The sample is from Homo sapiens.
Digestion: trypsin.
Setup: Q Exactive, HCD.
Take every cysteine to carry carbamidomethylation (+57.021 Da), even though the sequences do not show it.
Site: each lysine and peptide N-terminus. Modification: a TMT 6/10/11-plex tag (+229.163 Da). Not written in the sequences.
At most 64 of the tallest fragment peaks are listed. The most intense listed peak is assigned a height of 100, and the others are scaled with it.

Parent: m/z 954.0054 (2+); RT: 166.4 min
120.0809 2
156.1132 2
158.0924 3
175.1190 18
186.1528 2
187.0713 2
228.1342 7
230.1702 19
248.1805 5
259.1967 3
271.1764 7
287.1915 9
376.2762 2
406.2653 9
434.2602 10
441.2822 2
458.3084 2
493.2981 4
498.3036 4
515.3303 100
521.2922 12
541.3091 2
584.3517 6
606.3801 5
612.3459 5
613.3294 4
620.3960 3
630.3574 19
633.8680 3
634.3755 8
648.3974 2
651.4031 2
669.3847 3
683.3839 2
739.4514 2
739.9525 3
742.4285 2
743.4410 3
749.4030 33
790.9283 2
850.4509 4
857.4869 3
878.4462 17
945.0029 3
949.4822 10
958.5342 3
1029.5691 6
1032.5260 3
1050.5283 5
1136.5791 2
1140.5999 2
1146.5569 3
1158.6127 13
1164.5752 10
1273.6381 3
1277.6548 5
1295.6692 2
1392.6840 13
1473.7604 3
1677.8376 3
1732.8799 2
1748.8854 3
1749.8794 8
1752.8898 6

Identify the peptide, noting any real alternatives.
GFSLDEATNLN(+0.98)GGLLR (99%)

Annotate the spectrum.
* 515.3303 = y5
* 749.4030 = b5
* 230.1702 = intact tag
* 630.3574 = y6
* 175.1190 = y1
* 878.4462 = b6
* 1158.6127 = y11
* 1392.6840 = b11
* 521.2922 = b3
* 434.2602 = b2
* 1164.5752 = b9
* 949.4822 = b7
* 287.1915 = b1
* 406.2653 = a2
* 634.3755 = b4
* 271.1764 = y2-NH3
* 228.1342 = internal-NL
* 1029.5691 = y10
* 1277.6548 = b10
* 1050.5283 = b8
* 606.3801 = a4
* 493.2981 = a3
* 613.3294 = y6-NH3
* 498.3036 = y5-NH3
* 850.4509 = a6
* 743.4410 = y7
* 1473.7604 = y14
* 1273.6381 = y12
* 857.4869 = y8
* 158.0924 = y1-NH3
* 259.1967 = a1
* 958.5342 = y9
* 945.0029 = p-H2O^2
* 1032.5260 = b8-H2O
* 1146.5569 = b9-H2O
* 458.3084 = y4
* 1140.5999 = y11-H2O
* 1136.5791 = a9
* 120.0809 = imm F
* 441.2822 = y4-NH3

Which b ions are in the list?
b1, b2, b3, b4, b5, b6, b7, b8, b9, b10 and b11.

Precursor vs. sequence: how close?
The expected m/z is 954.0072, making the error -1.9 ppm.